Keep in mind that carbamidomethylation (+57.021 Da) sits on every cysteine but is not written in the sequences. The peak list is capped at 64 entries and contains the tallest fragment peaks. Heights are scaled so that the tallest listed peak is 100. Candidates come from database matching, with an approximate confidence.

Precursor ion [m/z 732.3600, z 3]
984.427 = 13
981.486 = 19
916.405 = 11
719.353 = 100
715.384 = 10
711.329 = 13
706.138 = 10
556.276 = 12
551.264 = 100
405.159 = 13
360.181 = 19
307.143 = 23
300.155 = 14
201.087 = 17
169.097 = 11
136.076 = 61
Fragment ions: 307.14 is y2 +CK, 551.26 is y4 +PF, 719.35 is y6 +PA, 360.18 is y6^2+, 981.49 is y8 +YV, 201.09 is b2 +EA, 300.16 is b3 +V, 711.33 is b8-H2O, 984.43 is b11-H2O, 169.10 is internal PA, 405.16 is internal PFC, 136.08 is imm Y
Best match: EAVEATGADASVIYVPAPFCK
ID confidence: probable, 90%
Runners-up: nothing close
Mods: only the fixed ones
Chemical formula: C98H151N23O32S
Calculated monoisotopic mass: 2194.0616 Da
Mass error: -1.6 ppm
Explained intensity: 90%
Bond coverage: 6 of 20
Neutral mass: 2194.058 Da
Stretches of unproven order: E1-A2, E4-I13, Y14-V15, P16-A17, P18-F19, C20-K21

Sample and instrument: Recorded for this sample: material: biological traces on historical clothing; extract: SDS-PAGE single band, trypsin digest. For digestion, trypsin was used. Instrument: Orbitrap Astral.